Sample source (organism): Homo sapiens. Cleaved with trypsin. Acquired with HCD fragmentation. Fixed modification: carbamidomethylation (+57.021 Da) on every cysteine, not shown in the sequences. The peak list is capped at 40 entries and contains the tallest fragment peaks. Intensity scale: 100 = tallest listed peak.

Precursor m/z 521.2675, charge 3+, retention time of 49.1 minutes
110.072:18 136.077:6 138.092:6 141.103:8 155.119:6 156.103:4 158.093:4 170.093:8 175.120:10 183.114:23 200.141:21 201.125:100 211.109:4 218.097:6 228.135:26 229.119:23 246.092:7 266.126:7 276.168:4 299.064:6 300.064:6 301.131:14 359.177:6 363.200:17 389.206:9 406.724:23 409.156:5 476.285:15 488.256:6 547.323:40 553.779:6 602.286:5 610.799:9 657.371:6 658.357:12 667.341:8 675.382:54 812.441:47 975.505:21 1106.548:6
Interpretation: N[+0.9840]LLNMYHQALSTR (95%)
Molecular formula: C67H108N20O21S | Mass error: +5.6 ppm | Explained intensity: 87% | Bonds covered: 11 of 12 | Protein match: Exocyst complex component 3 (EXOC3, O60645) | Location: 310-322 | Organism: Homo sapiens | Neutral mass: 1560.781 Da
What each peak is: a2 at 201.125, y6 at 675.382, y7 at 812.441, y5 at 547.323, internal-LN at 228.135, y7^2 at 406.724, b2 at 229.119, internal-LN-CO at 200.141, y8 at 975.505, Imm-H at 110.072, y3 at 363.200, y4 at 476.285, internal-YH at 301.131, y6-NH3 at 658.357, y1 at 175.120, y10^2 at 610.799, y11^2 at 667.341, internal-HQ at 266.126, internal-NM at 246.092, internal-NM-CO at 218.097, y8^2 at 488.256, internal-LNM at 359.177, y6-H2O at 657.371, y9 at 1106.548, Imm-Y at 136.077, y9^2 at 553.779, internal-NMY at 409.156, y10-NH3^2 at 602.286, b2-H2O at 211.109, y2 at 276.168, y1-NH3 at 158.093